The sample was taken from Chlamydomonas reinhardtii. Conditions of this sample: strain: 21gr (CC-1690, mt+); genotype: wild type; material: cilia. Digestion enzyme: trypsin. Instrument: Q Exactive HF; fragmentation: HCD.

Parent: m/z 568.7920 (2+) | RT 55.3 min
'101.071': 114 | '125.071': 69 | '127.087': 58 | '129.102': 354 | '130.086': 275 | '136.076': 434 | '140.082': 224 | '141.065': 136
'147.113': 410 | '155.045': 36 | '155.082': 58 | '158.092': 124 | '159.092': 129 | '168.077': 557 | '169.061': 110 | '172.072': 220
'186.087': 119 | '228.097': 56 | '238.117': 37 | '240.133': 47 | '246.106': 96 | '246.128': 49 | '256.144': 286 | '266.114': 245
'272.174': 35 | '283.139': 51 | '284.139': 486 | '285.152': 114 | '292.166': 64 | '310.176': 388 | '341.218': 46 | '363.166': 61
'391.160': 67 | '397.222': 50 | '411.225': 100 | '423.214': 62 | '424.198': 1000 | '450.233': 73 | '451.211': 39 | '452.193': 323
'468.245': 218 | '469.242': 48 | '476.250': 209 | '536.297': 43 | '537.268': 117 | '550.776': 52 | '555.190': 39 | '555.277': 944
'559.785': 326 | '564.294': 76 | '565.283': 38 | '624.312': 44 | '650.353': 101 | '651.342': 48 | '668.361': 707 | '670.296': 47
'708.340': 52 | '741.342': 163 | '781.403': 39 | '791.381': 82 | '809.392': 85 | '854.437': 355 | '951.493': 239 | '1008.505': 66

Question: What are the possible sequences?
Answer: {"QGPWLSGTYK": "99%"}

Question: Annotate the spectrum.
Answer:
mz,ion
101.071,a1
127.087,int GP-CO
129.102,y1-H2O
130.086,y1-NH3
136.076,immonium Y
147.113,y1
155.082,int GP
158.092,a2
159.092,immonium W
168.077,b2-H2O
169.061,b2-NH3
186.087,b2
228.097,int SGT-H2O
246.106,int SGT
256.144,int PW-CO
266.114,b3-NH3
283.139,b3
284.139,int PW
292.166,y2-H2O
310.176,y2
397.222,int PWL
411.225,y3
450.233,y4-H2O
451.211,b4-H2O
452.193,b4-NH3
468.245,y4
476.250,y8++
537.268,y5-H2O
555.277,y5
559.785,precursor-H2O++
564.294,b5-H2O
650.353,y6-H2O
668.361,y6
708.340,b7-H2O
809.392,b8-H2O
854.437,y7
951.493,y8
1008.505,y9

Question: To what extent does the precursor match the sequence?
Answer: The m/z should be 568.7904 in theory, so the error is +2.8 ppm.

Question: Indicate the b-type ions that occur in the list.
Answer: b2 and b3.

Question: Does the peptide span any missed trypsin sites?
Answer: None were missed.